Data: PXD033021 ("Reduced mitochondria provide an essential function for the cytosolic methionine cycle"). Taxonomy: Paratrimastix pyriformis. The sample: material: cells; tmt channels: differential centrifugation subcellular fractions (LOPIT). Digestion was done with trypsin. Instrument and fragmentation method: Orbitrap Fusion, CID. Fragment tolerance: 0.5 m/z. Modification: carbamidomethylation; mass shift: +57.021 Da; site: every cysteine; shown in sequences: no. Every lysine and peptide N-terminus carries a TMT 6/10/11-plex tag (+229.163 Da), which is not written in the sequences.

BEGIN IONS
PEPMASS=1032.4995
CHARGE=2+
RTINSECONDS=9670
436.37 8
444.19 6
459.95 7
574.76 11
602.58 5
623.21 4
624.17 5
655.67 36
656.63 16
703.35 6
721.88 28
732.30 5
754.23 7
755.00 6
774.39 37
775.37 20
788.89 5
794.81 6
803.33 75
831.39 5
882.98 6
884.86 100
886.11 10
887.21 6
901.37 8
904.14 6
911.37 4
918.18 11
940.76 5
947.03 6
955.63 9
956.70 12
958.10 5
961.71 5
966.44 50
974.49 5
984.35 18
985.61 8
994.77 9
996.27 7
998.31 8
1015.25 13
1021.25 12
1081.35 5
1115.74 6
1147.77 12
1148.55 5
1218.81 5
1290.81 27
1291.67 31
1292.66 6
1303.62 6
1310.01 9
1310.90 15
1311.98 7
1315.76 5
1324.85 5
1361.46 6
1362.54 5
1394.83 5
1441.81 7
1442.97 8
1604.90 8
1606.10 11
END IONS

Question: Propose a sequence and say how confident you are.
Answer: TISATAPIYYMYYYD 99%

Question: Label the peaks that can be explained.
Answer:
ion	m/z
y4	623.21
y5	754.23
y9	1290.81
b4	602.58
b5	703.35
b6	774.39
b9	1147.77
b10	1310.90
b11	1441.81
b12	1604.90
a8	956.70
b6 isotope	775.37
b10 isotope	1311.98
b11 isotope	1442.97

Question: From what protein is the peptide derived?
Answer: Tenascin (PAPYR_951, A0ABQ8UT77), residues 1775 to 1789.